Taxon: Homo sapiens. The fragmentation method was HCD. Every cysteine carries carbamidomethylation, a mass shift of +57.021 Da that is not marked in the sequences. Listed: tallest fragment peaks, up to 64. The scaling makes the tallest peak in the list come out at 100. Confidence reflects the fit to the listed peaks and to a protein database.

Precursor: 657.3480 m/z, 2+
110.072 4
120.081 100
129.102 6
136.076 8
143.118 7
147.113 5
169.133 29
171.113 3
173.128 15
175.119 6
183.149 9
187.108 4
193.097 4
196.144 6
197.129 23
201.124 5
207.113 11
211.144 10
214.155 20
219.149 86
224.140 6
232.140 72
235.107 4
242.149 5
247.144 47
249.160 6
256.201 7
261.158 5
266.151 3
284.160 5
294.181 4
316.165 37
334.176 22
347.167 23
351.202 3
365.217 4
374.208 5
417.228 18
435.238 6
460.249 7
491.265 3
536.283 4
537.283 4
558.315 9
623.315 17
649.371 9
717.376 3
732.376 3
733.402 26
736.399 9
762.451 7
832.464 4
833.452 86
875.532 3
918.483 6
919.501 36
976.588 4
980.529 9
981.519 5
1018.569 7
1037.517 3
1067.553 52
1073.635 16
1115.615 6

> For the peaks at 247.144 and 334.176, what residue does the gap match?
The gap comes to 87.032. The residue that fits is serine (S), residue mass 87.032.

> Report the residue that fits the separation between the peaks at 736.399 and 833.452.
With a residue mass of 97.053, proline (P) matches the gap of 97.053.

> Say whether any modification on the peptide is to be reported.
Yes, specifically deamidation on N9.

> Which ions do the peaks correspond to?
{"175.12": "y1+", "232.14": "y2+", "347.17": "y3+", "460.25": "y4+", "623.32": "y5+", "736.40": "y6+", "833.45": "y7+", "417.23": "y7++", "1067.55": "y9+", "247.14": "b2+", "334.18": "b3+", "316.17": "b3-H2O+", "219.15": "a2+", "183.15": "internal-PL-CO", "187.11": "internal-VS", "207.11": "internal-SF-CO", "211.14": "internal-PL", "235.11": "internal-SF", "374.21": "internal-PLY", "120.08": "immonium F", "136.08": "immonium Y"}

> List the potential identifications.
FVSFPLYLN(deam)GR
Reliability: high
Not ruled out: n/a